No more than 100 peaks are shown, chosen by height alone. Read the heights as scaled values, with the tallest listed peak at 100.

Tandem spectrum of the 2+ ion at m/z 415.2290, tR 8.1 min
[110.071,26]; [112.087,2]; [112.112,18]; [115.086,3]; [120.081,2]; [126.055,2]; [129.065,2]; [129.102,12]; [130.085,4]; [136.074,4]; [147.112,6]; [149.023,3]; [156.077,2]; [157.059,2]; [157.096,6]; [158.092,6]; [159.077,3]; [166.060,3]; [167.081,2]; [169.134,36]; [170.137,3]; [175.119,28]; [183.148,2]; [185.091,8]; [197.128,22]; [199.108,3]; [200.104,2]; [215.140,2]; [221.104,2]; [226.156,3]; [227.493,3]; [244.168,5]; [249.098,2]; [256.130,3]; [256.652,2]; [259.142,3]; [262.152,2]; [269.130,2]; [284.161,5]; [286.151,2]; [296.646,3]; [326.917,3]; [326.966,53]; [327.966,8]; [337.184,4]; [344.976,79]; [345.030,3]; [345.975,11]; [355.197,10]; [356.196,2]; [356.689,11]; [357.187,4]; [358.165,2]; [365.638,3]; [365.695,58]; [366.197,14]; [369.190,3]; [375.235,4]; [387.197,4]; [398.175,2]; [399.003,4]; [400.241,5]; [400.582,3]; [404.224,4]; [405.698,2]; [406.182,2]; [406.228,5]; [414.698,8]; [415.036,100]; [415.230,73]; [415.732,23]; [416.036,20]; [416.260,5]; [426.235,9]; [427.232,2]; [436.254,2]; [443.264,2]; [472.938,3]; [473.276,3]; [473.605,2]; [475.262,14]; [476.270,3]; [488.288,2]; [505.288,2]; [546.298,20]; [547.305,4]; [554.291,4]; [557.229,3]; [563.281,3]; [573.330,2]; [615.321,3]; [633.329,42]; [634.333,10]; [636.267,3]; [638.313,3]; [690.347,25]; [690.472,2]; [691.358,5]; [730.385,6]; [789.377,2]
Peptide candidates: {"SVPAAGATR": "good, 95%"}
Modifications: none | Chemical formula: C34H60N12O12 | Theoretical neutral mass: 828.4454 Da | Precursor mass error: -2.3 ppm | Matched intensity: 23% | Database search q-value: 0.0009
Assigned peaks: imm(R-NH3) 112.087, y1-NH3 158.092, y1 175.119, y2-NH3 259.142, b3 284.161, b4-H2O 337.184, b4 355.197, y4-NH3 387.197, y4 404.224, p-H2O++ 406.228, p++ 415.230, p++ isotope 415.732, b5 426.235, y5 475.262, y5 isotope 476.270, y6 546.298, y6 isotope 547.305, b7 554.291

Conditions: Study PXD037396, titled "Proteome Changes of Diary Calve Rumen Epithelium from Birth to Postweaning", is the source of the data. The sample under study is from Bos taurus. The sample: strain: Holstein; material: rumen epithelium. The protease used was trypsin. Instrument used: Q Exactive HF. Fragmentation used: HCD.